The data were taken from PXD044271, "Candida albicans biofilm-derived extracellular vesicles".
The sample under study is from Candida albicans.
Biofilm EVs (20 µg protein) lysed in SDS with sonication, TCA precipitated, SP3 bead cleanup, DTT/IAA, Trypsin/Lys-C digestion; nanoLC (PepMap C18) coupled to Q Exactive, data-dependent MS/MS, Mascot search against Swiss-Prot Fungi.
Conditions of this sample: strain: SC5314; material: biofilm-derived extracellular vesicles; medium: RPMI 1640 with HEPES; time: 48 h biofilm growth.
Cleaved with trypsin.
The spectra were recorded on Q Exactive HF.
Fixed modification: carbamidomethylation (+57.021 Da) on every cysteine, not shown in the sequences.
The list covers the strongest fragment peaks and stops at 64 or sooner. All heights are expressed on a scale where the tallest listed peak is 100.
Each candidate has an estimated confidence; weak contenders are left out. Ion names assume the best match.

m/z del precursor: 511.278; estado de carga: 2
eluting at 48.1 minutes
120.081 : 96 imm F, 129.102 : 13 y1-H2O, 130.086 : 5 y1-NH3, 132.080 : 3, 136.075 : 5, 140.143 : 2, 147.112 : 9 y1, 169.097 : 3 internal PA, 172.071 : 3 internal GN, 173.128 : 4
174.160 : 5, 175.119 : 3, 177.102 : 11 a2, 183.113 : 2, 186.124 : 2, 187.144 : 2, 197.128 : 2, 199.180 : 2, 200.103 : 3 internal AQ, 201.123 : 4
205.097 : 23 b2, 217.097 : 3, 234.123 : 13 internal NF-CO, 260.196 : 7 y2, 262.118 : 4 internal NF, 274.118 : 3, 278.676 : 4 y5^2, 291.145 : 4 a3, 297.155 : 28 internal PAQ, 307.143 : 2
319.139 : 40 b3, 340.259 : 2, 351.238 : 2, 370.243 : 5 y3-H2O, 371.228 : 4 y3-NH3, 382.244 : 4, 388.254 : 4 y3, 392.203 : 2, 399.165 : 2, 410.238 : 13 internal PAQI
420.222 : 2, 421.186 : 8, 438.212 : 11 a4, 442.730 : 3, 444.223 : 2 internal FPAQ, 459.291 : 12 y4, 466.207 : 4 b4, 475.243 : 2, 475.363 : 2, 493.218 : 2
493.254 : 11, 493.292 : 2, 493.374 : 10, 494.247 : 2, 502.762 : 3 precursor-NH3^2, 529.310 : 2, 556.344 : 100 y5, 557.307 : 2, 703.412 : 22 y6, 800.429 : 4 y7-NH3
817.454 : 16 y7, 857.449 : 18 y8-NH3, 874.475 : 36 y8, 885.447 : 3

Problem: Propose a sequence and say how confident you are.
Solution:
1) FGNFPAQIK | 0.99

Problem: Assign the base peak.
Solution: The ion y5 gives the peak at m/z 556.344; it corresponds to the last 5 residues (PAQIK), charge 1+.

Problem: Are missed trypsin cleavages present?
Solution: No missed sites.